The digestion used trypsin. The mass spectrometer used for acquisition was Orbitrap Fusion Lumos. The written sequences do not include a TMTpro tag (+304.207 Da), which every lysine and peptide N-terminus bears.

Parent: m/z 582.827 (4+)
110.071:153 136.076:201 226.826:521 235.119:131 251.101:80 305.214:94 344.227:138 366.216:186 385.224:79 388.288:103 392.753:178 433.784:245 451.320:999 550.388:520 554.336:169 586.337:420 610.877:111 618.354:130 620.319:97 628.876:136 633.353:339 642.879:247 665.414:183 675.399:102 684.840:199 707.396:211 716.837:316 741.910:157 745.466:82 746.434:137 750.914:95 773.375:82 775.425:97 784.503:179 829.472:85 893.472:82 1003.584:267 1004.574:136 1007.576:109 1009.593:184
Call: EKM(ox)TGLESYDVK - very strong
Calculated mass: 2327.2864 Da
Share of listed intensity explained: 43%
Bond coverage: 8 of 11
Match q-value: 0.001
Observed mass: 2327.279 Da
Marked peaks:
y1: 451.320
y2: 550.388
b5 2+: 586.337
b6 2+: 642.879
b2 2+: 433.784
b7 2+: 707.396
immonium Y: 136.076
y3: 665.414
b8-H2O 2+: 741.910
b8 2+: 750.914
tag ion: 305.214
internal-SY: 251.101
Likely interfering peptide: VNDIM(ox)HTGDEIPHVK (4+), giving b3 633.353, b4 746.434, y4 784.503, b5 893.472